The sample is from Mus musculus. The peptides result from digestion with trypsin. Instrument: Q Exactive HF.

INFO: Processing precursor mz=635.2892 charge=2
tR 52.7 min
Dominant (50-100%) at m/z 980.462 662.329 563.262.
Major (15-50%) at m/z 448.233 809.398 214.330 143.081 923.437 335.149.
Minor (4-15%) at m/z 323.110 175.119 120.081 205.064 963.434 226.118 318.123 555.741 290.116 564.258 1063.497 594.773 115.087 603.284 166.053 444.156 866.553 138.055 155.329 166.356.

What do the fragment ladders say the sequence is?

In neutral form, the 2+ precursor at m/z 635.2892 has a mass of 1268.564 Da.

y-ion ladder, read starting at the C-terminus, from H2O plus a proton (19.018):
y1 175.119: +156.101 = R
y2 335.149: +160.030 = C(+57.02)
y3 448.233: +113.084 = L/I
y4 563.262: +115.029 = D
y5 662.329: +99.067 = V
y6 809.398: +147.069 = F
y7 923.437: +114.039 = N
y8 980.462: +57.025 = G
What is left from the last y ion to MH+: 289.11 = a gap, left open

b series, read from the N-terminus, starting from a proton (1.007):
b2 143.081: +142.074 = tentatively A + A
b3 290.116: +147.035 = M(+15.99)

Putting the steps together: [142.074]M[Oxidation]GNFVDLC[Carbamidomethyl]R. This is not a full sequence. L = Leu or Ile.

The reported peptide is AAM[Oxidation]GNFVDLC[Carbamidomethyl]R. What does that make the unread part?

142.074 = AA (calculated 142.074)
Whole peptide: calculated 1268.564 Da, measured 1268.564.

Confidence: 99%
Fragment ions: 115.087 a2, 120.081 imm. F, 143.081 b2, 175.119 y1, 205.064 internal M[Oxidation]G, 226.118 b3-CH4SO, 290.116 b3, 318.123 y2-NH3, 335.149 y2, 444.156 b5-NH3, 448.233 y3, 555.741 y9-NH3 2+, 563.262 y4, 564.258 y9 2+, 662.329 y5, 809.398 y6, 923.437 y7, 963.434 y8-NH3, 980.462 y8, 1063.497 y9-CH4SO